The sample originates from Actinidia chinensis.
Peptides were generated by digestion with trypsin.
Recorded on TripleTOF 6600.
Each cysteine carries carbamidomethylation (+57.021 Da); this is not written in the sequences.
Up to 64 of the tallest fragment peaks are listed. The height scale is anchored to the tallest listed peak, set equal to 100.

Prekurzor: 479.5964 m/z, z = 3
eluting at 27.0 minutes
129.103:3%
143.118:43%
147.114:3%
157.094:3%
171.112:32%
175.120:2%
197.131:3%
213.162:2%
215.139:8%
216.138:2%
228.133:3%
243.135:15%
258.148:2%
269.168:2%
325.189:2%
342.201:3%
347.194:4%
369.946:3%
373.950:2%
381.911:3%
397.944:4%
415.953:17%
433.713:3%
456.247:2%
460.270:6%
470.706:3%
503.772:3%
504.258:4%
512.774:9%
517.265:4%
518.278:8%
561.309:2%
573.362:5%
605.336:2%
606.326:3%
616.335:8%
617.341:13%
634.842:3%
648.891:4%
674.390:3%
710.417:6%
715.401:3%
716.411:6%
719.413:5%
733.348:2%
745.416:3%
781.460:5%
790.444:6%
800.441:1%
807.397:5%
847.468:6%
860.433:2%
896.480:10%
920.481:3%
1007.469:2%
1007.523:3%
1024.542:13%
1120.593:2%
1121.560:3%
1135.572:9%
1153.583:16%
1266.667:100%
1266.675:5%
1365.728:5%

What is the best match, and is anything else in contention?
AVLEQDAHLLAEK, high, 99%

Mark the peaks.
129.103 y1-18 | 143.118 a2 | 147.114 y1 | 171.112 b2 | 215.139 internal-LE-28 | 243.135 internal-LE | 258.148 y2-18 | 342.201 internal-VLE | 347.194 y3 | 460.270 y4 | 503.772 y9-18^2 | 504.258 y9-17^2 | 512.774 y9^2 | 573.362 y5 | 710.417 y6 | 781.460 y7 | 896.480 y8 | 1007.523 y9-17 | 1024.542 y9 | 1135.572 y10-18 | 1153.583 y10 | 1266.667 y11 | 1365.728 y12

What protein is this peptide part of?
Ras-related protein like (CEY00_Acc27759, A0A2R6PLD8), residues 134 to 146.